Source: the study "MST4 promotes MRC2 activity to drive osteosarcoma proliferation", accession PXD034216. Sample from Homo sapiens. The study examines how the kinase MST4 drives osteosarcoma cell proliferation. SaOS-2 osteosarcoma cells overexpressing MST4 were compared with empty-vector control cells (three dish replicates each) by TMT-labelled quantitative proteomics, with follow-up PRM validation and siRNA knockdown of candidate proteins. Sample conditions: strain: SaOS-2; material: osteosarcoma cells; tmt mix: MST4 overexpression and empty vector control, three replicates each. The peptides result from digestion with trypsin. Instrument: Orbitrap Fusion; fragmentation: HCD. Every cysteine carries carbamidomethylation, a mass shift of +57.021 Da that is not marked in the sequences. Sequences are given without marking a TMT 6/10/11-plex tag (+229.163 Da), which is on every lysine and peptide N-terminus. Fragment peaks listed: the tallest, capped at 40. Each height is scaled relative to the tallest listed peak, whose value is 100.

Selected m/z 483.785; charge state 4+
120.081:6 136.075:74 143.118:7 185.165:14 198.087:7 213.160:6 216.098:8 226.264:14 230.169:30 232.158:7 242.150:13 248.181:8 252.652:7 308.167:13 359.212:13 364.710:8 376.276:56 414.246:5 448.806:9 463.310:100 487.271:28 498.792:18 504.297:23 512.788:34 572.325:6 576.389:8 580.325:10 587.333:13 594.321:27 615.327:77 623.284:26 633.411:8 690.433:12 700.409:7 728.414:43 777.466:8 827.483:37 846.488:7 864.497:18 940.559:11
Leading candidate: EQQIVIQSSGGLSK [very strong]
Modifications: only the fixed ones
Formula: C78[13C]8H148N20[15N]2O27
Bonds covered: 13 of 13
Species: Homo sapiens
Order not fixed by the main ion series: none
Peaks accounted for:
- 185.165: internal IV-CO
- 198.087: internal QS-H2O
- 213.160: internal IV
- 216.098: internal QS
- 230.169: cleaved tag
- 232.158: y2++
- 242.150: internal QI
- 359.212: b1
- 376.276: y1
- 463.310: y2
- 487.271: b2
- 576.389: y3
- 587.333: a3
- 615.327: b3
- 633.411: y4
- 690.433: y5
- 728.414: b4
- 777.466: y6
- 827.483: b5
- 846.488: y7-H2O
- 864.497: y7
- 940.559: b6